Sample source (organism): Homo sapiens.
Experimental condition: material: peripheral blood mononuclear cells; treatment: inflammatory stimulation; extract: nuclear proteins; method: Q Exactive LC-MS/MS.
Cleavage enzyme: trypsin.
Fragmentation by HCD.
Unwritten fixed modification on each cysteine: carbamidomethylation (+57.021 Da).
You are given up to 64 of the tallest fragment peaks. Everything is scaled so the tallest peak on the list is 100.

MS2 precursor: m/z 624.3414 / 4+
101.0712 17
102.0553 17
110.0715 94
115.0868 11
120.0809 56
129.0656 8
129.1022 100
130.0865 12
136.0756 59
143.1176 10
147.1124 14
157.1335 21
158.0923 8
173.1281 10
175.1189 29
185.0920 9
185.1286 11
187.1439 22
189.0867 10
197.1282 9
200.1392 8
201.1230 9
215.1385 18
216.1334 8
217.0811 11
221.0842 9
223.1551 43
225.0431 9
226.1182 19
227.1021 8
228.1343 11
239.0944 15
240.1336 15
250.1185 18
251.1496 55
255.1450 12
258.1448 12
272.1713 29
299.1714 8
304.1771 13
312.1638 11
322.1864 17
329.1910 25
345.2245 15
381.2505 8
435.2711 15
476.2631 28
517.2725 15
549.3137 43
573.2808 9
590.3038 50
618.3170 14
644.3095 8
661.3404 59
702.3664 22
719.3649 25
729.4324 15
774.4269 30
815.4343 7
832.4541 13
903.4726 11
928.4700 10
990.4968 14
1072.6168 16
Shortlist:
- HLALNLQEKSKLESELANFGPR [0.99]
Mods: none | Elemental formula: C110H180N32O34 | Calculated mass: 2493.3340 Da | Intensity explained: 60% | Cleavages seen: 13 of 21 | Species: Homo sapiens | Neutral mass: 2493.336 Da | Stretches of unproven order: H1-L2, L6-E13
Annotation: 101.0712 -> Imm-Q | 102.0553 -> Imm-E | 110.0715 -> Imm-H | 120.0809 -> Imm-F | 157.1335 -> internal LA-CO | 158.0923 -> y1-NH3 | 175.1189 -> y1 | 185.1286 -> internal LA | 189.0867 -> internal ES-CO | 200.1392 -> internal LN-CO | 216.1334 -> internal KS | 217.0811 -> internal ES | 223.1551 -> a2 | 228.1343 -> internal LN | 240.1336 -> internal EK-H2O | 251.1496 -> b2 | 255.1450 -> y2-NH3 | 258.1448 -> internal EK | 272.1713 -> y2 | 299.1714 -> internal ALN | 304.1771 -> b3-H2O | 312.1638 -> y3-NH3 | 322.1864 -> b3 | 329.1910 -> y3 | 435.2711 -> b4 | 476.2631 -> y4 | 549.3137 -> b5 | 573.2808 -> y5-NH3 | 590.3038 -> y5 | 644.3095 -> y6-NH3 | 661.3404 -> y6 | 774.4269 -> y7 | 903.4726 -> y8 | 990.4968 -> y9